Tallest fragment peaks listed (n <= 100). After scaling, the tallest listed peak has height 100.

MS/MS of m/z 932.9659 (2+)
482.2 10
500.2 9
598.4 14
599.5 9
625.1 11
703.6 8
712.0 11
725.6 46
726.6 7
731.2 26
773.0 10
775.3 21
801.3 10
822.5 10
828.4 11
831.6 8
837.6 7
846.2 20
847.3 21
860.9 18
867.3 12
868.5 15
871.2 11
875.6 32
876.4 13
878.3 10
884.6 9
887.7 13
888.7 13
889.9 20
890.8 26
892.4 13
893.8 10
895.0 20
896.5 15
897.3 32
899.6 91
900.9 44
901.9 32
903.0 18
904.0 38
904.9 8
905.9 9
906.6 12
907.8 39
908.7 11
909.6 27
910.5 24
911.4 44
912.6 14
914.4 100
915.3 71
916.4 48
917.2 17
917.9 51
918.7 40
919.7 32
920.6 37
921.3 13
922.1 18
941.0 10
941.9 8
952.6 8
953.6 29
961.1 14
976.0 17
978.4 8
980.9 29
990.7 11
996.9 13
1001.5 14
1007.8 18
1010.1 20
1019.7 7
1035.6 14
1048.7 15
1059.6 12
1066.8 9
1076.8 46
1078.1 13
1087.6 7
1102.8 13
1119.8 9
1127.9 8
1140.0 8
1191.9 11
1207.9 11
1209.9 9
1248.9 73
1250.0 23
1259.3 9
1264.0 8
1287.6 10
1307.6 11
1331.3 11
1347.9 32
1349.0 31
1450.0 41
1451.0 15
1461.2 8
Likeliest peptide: DSTTIVGDGSTQEAVTKR
Confidence in the match: 0.99
PTMs: none | Chemical formula: C75H129N23O32 | Theoretical neutral mass: 1863.9174 Da | Precursor mass error: -0.1 ppm | Matched intensity: 15% | Cleavages seen: 9 of 17 | Residues whose order the peaks leave open: S2-T4, S10-T11, E13-R18
What each peak is:
y12 2+	625.1
y6	703.6
y14 2+	731.2
y7	831.6
y17 2+	875.6
y9	1019.7
y10	1076.8
y11	1191.9
y12	1248.9
y12 iso1	1250.0
y13	1347.9
y13 iso1	1349.0
y14	1461.2

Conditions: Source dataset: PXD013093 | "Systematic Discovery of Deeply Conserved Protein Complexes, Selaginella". Material from Selaginella moellendorffii was analysed. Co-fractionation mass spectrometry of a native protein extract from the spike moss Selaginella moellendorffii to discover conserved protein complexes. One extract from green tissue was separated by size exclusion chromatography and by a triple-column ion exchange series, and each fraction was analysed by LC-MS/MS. Experimental condition: run type: fraction series; material: green tissue; extract: native protein extract, size exclusion chromatography; fraction: SEC fraction 26. Protein cleavage by trypsin. The experiment used Orbitrap Fusion Lumos as its mass spectrometer. Fragment masses are of low resolution, good to about 0.5 m/z.